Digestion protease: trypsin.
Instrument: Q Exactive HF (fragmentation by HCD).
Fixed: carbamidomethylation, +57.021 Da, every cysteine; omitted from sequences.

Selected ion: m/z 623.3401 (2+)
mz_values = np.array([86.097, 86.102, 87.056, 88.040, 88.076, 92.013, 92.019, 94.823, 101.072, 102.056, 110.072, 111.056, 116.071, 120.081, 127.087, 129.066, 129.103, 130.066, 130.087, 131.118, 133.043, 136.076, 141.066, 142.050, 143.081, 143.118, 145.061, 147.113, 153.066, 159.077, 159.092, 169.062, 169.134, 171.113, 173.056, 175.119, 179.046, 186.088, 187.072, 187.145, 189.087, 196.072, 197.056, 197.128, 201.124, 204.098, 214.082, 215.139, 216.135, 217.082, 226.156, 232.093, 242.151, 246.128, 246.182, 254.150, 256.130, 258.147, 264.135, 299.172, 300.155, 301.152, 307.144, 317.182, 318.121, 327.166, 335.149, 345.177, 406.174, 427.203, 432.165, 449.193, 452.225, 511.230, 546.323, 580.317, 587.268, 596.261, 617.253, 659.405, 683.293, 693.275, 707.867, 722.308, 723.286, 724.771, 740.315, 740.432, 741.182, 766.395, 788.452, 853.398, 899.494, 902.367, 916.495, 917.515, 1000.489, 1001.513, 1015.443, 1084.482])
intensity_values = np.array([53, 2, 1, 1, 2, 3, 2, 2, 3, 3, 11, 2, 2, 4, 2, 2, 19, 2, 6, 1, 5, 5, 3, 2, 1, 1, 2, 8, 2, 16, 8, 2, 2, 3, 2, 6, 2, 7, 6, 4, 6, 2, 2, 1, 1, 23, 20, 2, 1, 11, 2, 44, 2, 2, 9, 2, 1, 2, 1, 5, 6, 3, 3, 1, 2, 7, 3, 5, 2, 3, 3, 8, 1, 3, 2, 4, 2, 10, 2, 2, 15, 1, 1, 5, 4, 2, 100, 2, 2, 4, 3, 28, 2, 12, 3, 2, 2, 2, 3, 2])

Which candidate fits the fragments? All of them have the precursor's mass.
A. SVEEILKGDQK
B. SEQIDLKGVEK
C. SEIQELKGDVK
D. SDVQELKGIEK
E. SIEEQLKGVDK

C, which is SEIQELKGDVK. Per candidate, the matched b and y ions number 1 for A, 3 for B, 8 for C, 1 for D and 6 for E.

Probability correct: 0.99
Peak assignments: {"86.10": "immonium L/I", "88.04": "immonium D", "101.07": "immonium Q", "102.06": "immonium E", "129.10": "y1-H2O", "130.09": "y1-NH3", "147.11": "y1", "189.09": "a2", "217.08": "b2", "246.18": "y2", "546.32": "y5", "587.27": "b5", "659.41": "y6", "788.45": "y7", "899.49": "y8-NH3", "1000.49": "b9"}